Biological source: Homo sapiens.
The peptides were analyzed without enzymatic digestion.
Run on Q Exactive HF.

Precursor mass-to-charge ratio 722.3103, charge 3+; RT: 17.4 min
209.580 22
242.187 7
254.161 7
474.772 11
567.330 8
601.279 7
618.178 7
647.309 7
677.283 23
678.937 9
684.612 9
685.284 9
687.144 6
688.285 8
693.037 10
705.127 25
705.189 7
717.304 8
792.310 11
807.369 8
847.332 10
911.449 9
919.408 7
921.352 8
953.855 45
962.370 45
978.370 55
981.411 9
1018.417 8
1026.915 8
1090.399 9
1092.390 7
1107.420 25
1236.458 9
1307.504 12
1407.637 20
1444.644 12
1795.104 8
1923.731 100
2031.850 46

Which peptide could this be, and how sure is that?
  IKDDEKEAEEGEDDRDSAN | firm

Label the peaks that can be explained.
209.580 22 unknown
242.187 7 b2
254.161 7 unknown
474.772 11 unknown
567.330 8 unknown
601.279 7 b5
618.178 7 unknown
647.309 7 unknown
677.283 23 y6
678.937 9 unknown
684.612 9 y18^3+
685.284 9 unknown
687.144 6 unknown
688.285 8 unknown
693.037 10 unknown
705.127 25 unknown
705.189 7 unknown
717.304 8 unknown
792.310 11 y7
807.369 8 unknown
847.332 10 y15^2+
911.449 9 b8-H2O
919.408 7 unknown
921.352 8 y8
953.855 45 y17-NH3^2+
962.370 45 y17^2+
978.370 55 y9
981.411 9 b17^2+
1018.417 8 unknown
1026.915 8 unknown
1090.399 9 y10-NH3
1092.390 7 unknown
1107.420 25 y10
1236.458 9 y11
1307.504 12 y12
1407.637 20 unknown
1444.644 12 unknown
1795.104 8 unknown
1923.731 100 y17
2031.850 46 unknown